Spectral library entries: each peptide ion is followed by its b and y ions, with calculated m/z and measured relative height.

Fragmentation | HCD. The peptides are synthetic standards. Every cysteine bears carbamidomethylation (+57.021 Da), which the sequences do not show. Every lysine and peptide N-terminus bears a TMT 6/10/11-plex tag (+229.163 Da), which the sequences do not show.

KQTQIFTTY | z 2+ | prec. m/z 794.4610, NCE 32
* 602.8763:1000 <b6++>
* 529.3422:920 <b5++>
* 472.8001:830 <b4++>
* 653.4002:690 <b7++>
* 944.5930:250 <b4+>
* 703.9240:240 <b8++>
* 1057.6770:210 <b5+>
* 1204.7454:160 <b6+>
* 283.1288:140 <y2+>
* 587.4281:70 <b1+>
* 816.5344:70 <b3+>
* 715.4867:50 <b2+>
* 1305.7931:50 <b7+>
* 182.0812:40 <y1+>
* 384.1765:20 <y3+>
* 531.2449:10 <y4+>

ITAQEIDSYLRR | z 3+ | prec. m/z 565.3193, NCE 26
* 347.7034:1000 <y5++>
* 1000.5513:370 <b7+>
* 772.4402:360 <b5+>
* 461.7589:320 <y7++>
* 175.1190:250 <y1+>
* 760.4196:250 <b11++>
* 643.3976:140 <b4+>
* 515.3391:120 <b3+>
* 444.3041:80 <y3+>
* 676.3519:70 <y11++>
* 343.2543:50 <b1+>
* 694.3995:50 <y5+>
* 809.4265:50 <y6+>
* 405.2169:30 <y6++>

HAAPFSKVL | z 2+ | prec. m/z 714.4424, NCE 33
* 509.3033:1000 <b3+>
* 919.5814:990 <y6+>
* 367.2291:730 <b1+>
* 438.2662:690 <b2+>
* 648.8951:540 <b8++>
* 1061.6556:520 <y8+>
* 990.6185:460 <y7+>
* 599.3608:410 <b7++>
* 675.4603:120 <y4+>
* 588.4282:60 <y3+>
* 822.5287:60 <y5+>
* 753.4245:50 <b5+>
* 231.1703:40 <y2+>
* 840.4565:30 <b6+>

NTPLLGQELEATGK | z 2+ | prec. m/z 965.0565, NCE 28
* 445.2608:1000 <b2+>
* 1161.6312:770 <y9+>
* 344.2131:600 <b1+>
* 1484.8522:590 <y12+>
* 768.4817:540 <b5+>
* 605.3820:490 <y4+>
* 655.3976:490 <b4+>
* 433.2972:430 <y2+>
* 534.3448:420 <y3+>
* 734.4246:330 <y5+>
* 376.2757:300 <y1+>
* 847.5087:300 <y6+>
* 1274.7153:300 <y10+>
* 976.5513:260 <y7+>
* 1082.6044:220 <b8+>
* 1324.7310:210 <b10+>
* 825.5032:160 <b6+>
* 953.5618:150 <b7+>
* 1104.6099:130 <y8+>
* 1195.6884:130 <b9+>
* 1395.7681:110 <b11+>
* 742.9297:90 <y12++>
* 1585.8999:90 <y13+>
* 1496.8158:80 <b12+>
* 793.4536:50 <y13++>
* 542.3136:40 <b3+>
* 1387.7994:40 <y11+>
* 1553.8373:40 <b13+>

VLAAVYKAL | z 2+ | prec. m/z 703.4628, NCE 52
* 329.2386:1000 <b1+>
* 513.3598:700 <b3+>
* 442.3227:600 <b2+>
* 584.3969:460 <b4+>
* 683.4653:100 <b5+>
* 560.3969:70 <y3+>
* 723.4603:40 <y4+>
* 822.5287:10 <y5+>